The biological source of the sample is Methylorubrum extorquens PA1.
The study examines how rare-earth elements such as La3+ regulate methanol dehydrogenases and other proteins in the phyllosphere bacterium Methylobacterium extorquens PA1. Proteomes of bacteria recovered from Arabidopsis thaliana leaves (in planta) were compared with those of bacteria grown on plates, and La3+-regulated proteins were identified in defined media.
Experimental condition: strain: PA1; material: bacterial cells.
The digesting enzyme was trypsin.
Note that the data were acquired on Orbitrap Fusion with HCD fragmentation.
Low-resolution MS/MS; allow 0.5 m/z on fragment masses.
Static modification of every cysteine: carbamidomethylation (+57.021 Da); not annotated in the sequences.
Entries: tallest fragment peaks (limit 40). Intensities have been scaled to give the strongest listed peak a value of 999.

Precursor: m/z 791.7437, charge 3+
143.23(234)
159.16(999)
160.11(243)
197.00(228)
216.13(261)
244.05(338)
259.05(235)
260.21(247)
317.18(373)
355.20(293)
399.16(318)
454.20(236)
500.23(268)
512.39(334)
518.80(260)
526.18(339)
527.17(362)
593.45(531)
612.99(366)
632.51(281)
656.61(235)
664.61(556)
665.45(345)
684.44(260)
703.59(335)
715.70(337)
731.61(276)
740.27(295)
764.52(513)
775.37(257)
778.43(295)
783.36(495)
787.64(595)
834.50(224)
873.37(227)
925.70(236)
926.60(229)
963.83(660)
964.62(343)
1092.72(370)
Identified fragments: 260.21 (y2), 317.18 (y3), 216.13 (y4 2+), 593.45 (y5), 664.61 (y6), 834.50 (y8), 963.83 (y9), 1092.72 (y10), 143.23 (b2), 500.23 (b5), 925.70 (b9), 632.51 (b12-H2O 2+), 159.16 (Imm-W)
Proposed sequence: AAVEEAPAWIGWEEAVAYLGLK [0.99]
Mods: none
Elemental formula: C112H165N25O32
Calculated mass: 2372.2052 Da
Error: +1.7 ppm
Intensity explained: 38%
Cleavages seen: 11 of 21
Measured neutral mass: 2372.209 Da